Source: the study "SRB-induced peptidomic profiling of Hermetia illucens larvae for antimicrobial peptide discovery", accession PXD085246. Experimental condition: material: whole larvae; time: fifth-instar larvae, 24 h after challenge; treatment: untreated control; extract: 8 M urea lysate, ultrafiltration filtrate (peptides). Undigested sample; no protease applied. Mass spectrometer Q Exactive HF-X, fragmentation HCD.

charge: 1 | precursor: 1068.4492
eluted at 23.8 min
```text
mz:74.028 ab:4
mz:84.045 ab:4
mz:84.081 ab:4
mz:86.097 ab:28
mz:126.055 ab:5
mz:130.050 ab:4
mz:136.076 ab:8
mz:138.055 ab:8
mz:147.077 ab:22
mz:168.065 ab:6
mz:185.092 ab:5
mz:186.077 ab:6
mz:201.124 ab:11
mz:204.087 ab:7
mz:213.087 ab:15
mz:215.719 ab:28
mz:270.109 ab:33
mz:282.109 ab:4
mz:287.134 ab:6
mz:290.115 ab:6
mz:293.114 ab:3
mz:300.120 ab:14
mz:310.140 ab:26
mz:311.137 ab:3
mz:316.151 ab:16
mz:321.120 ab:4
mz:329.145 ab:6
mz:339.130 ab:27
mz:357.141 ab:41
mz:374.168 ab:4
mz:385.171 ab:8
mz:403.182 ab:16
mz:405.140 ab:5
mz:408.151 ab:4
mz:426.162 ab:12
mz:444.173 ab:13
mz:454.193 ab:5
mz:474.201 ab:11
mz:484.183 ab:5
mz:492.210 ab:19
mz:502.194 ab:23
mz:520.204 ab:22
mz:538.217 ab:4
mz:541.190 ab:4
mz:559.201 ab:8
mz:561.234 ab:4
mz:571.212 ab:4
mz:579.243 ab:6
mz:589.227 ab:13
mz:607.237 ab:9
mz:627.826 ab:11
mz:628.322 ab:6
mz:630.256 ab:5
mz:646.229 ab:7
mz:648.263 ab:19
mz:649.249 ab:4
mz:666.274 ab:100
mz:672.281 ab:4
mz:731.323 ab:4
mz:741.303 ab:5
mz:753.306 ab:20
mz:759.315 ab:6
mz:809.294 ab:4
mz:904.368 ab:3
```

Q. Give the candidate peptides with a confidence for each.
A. SDISPDGSYQ
Conf.: 0.99

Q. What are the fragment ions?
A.
mz,ion
147.077,y1
310.140,y2
454.193,y4
666.274,y6
753.306,y7
316.151,b3
403.182,b4
672.281,b7
759.315,b8
648.263,y6-H2O
649.249,y6-NH3
741.303,b8-H2O
904.368,b9-H2O
731.323,a8
270.109,int(PDG)
282.109,int(SPD-H2O)
300.120,int(SPD)
357.141,int(SPDG)
520.204,int(PDGSY)
84.045,imm Q-NH3
86.097,imm L/I
136.076,imm Y

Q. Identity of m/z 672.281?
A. That's b7 at m/z 672.281, in other words the first 7 residues (SDISPDG), charge 1+.

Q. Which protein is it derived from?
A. Uncharacterized protein (HERILL_LOCUS122, A0A7R8YLT3), residues 74 to 83 (not unique: other genes encoding it, 6).

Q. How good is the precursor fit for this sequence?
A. By calculation the m/z is 1068.4480, which means an error of +1.1 ppm.

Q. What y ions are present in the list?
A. y1, y2, y4, y6 and y7.